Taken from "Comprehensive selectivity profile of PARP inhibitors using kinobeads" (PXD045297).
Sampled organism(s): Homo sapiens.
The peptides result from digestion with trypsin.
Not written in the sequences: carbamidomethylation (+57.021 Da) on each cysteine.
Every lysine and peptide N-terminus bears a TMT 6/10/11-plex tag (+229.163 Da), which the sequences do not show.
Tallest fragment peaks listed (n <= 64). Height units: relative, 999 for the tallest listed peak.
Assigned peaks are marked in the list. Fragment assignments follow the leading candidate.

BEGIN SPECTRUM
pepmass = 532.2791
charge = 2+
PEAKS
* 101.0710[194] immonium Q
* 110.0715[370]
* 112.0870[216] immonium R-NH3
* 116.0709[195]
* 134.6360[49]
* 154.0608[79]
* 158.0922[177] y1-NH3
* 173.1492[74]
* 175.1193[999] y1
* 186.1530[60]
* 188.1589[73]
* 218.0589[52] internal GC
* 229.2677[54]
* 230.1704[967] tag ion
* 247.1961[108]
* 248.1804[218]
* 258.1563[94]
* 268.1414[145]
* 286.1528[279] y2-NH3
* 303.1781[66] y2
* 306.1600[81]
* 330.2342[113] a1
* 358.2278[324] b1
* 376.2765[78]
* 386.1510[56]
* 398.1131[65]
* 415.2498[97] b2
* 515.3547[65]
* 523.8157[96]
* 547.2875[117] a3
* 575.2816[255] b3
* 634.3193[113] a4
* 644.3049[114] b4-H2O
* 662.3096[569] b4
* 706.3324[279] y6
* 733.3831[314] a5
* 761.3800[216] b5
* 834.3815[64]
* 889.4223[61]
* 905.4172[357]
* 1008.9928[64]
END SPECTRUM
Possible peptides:
- QGCSVQR	0.99
Formula: C39[13C]4H75N14[15N]O14S | Monoisotopic mass: 1062.5443 Da | Share of listed intensity explained: 69% | Bond coverage: 6 of 6 | Source protein: Protein FAM83B (FAM83B, Q5T0W9) | Position in protein: 195-201 | Taxon: Homo sapiens | Precursor neutral mass: 1062.544 Da | Residues whose order the peaks leave open: none